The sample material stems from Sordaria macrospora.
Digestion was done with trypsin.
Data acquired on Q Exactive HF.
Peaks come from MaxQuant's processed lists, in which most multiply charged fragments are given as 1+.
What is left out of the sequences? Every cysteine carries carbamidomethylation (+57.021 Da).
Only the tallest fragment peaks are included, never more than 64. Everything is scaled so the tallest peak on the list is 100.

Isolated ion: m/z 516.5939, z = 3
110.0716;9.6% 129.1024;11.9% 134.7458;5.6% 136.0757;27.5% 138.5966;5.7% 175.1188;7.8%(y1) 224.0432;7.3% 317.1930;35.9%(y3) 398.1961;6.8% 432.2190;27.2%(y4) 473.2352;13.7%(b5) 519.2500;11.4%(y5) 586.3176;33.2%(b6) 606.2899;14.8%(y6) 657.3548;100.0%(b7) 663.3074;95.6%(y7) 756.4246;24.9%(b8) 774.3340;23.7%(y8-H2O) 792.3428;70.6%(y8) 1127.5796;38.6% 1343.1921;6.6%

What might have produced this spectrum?
* KADTGIAVEGSSDAAR	0.99

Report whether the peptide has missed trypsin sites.
The sequence shows 1: after K1.

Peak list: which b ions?
b5, b6, b7 and b8.

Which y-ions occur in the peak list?
y1, y3, y4, y5, y6, y7 and y8.